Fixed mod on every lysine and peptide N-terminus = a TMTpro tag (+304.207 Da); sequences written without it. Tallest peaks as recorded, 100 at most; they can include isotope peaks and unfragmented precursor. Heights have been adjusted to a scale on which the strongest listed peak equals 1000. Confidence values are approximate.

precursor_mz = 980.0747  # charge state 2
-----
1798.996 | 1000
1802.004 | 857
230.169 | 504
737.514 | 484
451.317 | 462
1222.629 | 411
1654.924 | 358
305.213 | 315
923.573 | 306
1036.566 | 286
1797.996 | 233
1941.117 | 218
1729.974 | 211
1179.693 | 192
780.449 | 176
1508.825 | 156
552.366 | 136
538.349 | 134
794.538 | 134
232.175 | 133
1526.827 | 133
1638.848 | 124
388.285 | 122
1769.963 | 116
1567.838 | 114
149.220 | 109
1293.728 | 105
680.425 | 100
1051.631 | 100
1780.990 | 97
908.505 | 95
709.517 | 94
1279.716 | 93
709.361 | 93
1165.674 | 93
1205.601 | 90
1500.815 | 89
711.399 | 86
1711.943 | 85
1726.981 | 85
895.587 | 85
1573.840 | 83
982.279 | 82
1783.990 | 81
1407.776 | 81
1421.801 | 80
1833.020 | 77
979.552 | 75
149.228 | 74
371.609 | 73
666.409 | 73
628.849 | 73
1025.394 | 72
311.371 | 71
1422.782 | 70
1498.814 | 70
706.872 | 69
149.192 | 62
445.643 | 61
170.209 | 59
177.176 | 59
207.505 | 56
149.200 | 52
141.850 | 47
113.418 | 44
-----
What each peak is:
ion	m/z
y1	451.32
y2	538.35
y3	666.41
y4	780.45
y5	908.51
y7	1036.57
y9	1222.63
b1	737.51
b2	794.54
b3	923.57
b5	1051.63
b6	1179.69
b7	1293.73
b8	1421.80
b8^2	711.40
b9	1508.83
y9-NH3	1205.60
a1	709.52
a3	895.59
whole tag	305.21
Peptide call: KGEGAQNQSK - 0.99
PTMs: only the fixed ones
Elemental formula: C65[13C]21H146N18[15N]6O26
Mass error: -0.9 ppm
Intensity explained: 37%
Bond coverage: 8 of 9
Source protein: Ribosome-binding protein 1 (Rrbp1, Q99PL5)
Organism: Mus musculus
Observed mass: 1958.135 Da
Residues whose order the peaks leave open: G4-A5

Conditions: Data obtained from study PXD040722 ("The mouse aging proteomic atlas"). The sample was taken from Mus musculus. Conditions of this sample: strain: C57BL/6J; genotype: wild type; mixed in run: ages 6, 15, 24 and 30 months. The proteins had been digested by trypsin. Source instrument: Orbitrap Fusion Lumos.